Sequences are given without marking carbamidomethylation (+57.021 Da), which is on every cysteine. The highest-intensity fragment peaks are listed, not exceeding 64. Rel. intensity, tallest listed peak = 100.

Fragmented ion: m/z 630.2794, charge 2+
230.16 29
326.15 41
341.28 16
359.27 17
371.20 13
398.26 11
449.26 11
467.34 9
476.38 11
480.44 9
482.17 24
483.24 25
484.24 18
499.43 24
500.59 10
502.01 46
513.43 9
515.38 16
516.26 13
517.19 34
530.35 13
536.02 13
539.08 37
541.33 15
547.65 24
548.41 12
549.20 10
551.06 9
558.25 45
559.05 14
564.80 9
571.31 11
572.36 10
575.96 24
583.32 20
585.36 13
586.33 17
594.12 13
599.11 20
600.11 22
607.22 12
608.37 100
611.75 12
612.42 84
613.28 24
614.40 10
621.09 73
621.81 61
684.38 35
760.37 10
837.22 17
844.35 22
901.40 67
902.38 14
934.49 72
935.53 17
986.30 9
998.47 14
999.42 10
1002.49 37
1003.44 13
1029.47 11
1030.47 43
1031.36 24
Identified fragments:
- a3, 230.16
- y2, 326.15
- b4-H2O, 341.28
- b4, 359.27
- b5-H2O, 398.26
- y3, 482.17
- y8^2+, 502.01
- y9^2+ or b6-H2O, 558.25
- y4, 583.32
- p-H2O^2+, 621.09
- y5, 684.38
- b8-H2O, 760.37
- y6, 844.35
- y7, 901.40
- y7 M+1, 902.38
- b9, 934.49
- b9 M+1, 935.53
- y8, 1002.49
- y8 M+1, 1003.44
Putative peptide: SGLTGCTTRCF (99%)
Mods: only the fixed ones
Elemental formula: C50H82N16O18S2
Monoisotopic mass: 1258.5434 Da
Precursor mass error: +0.6 ppm
Share of listed intensity explained: 40%
Bond coverage: 7 of 10
Protein: IgGFc-binding protein (FCGBP, Q9Y6R7)
Protein positions: 5142-5152
Species: Homo sapiens

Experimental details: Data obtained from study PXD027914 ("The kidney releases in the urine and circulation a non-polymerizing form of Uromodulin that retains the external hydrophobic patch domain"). This sample is of Homo sapiens origin. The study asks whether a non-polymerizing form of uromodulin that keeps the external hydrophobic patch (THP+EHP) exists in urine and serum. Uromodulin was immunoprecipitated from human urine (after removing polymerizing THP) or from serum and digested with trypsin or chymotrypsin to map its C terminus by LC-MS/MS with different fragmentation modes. The protease here was chymotrypsin. Fragment ions were generated by CID. Fragment m/z values are accurate only to about 0.5.